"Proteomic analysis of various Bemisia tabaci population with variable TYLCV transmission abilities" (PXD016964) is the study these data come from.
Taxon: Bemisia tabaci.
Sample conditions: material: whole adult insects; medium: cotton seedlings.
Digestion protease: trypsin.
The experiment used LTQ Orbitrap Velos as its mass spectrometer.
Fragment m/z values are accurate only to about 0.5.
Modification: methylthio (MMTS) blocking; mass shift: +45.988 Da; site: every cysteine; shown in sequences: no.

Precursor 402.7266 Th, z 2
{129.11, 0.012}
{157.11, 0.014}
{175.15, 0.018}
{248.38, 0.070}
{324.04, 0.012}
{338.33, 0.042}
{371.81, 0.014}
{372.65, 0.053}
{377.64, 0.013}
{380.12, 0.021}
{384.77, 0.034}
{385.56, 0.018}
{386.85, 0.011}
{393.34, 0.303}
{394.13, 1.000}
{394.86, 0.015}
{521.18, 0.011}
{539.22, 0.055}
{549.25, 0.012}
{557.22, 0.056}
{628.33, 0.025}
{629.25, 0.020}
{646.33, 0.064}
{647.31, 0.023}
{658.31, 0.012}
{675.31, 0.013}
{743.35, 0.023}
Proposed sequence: EGIKETK
Est. probability: 0.95
PTMs: none | Chemical formula: C34H61N9O13 | Theoretical neutral mass: 803.4389 Da | Share of listed intensity explained: 62% | Bonds covered: 2 of 6 | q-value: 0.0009 | Protein: Hyaluronan/mRNA-binding protein domain-containing protein (BEMITA_LOCUS2887, A0A9P0EXT2) | Organism: Bemisia tabaci | Measured neutral mass: 803.439 Da
Explained peaks: y2 = 248.38 | y6^2 = 338.33 | prec-H2O^2 = 394.13 | b5-H2O = 539.22 | b5 = 557.22